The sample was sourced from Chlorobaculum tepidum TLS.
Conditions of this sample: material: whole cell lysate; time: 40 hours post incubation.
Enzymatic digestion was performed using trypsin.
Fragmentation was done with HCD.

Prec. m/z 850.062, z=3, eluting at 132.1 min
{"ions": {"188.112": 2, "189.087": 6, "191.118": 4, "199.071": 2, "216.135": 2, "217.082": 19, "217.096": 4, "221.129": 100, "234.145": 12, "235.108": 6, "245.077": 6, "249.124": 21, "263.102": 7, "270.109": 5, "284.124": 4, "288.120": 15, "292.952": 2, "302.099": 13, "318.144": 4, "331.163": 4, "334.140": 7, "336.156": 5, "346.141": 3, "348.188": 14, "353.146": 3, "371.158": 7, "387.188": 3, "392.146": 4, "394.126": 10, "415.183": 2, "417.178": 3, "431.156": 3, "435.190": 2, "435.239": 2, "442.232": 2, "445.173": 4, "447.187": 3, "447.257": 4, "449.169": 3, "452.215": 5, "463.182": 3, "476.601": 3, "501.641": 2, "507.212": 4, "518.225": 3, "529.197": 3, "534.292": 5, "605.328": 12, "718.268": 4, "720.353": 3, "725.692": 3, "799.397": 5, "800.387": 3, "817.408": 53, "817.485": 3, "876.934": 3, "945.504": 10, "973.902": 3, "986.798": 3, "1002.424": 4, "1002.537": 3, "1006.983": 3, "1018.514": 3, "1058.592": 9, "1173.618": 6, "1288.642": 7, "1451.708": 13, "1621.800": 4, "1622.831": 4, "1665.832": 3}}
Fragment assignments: 221.13 [a2] | 817.41 [y8] | 249.12 [b2] | 217.08 [int(SE)] | 288.12 [int(SEA)] | 348.19 [y3] | 302.10 [int(DEG)] | 1451.71 [y13] | 605.33 [y6] | 234.15 [y2] | 945.50 [y9] | 394.13 [int(YDD)] | 1058.59 [y10] | 371.16 [int(PDAS)] | 334.14 [int(AFD)] | 263.10 [int(FD)] | 1288.64 [y12] | 235.11 [int(FS)] | 1173.62 [y11] | 245.08 [int(DE)] | 189.09 [int(SE-CO)] | 336.16 [b3] | 799.40 [y8-H2O] | 270.11 [int(SEA-H2O)] | 534.29 [y5] | 284.12 [int(PDA)] | 318.14 [b3-H2O] | 217.10 [int(FS-H2O)] | 331.16 [y3-NH3] | 447.26 [y4] | 507.21 [int(IYDD)] | 392.15 [int(FDE)] | 1621.80 [y15] | 449.17 [int(FDEG)] | 800.39 [y8-NH3] | 463.18 [int(EAFD)] | 447.19 [b4-H2O] | 1006.98 [y18^2+] | 720.35 [y7] | 518.23 [b5-H2O] | 435.19 [int(FSEA)] | 415.18 [int(DEGI)] | 216.14 [y2-H2O] | 199.07 [int(SE-H2O)]
What it could be:
#1 TFSEAFDEGIYDDLKPDASVNSK (firm)
Theoretical neutral mass: 2547.1653 Da
Intensity explained: 84%
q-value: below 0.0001
Protein match: Argininosuccinate lyase (argH, Q8KDJ5)
Measured neutral mass: 2547.164 Da
Stretches of unproven order: T1-F2, E4-A5, F6-E8, G9-I10, S22-K23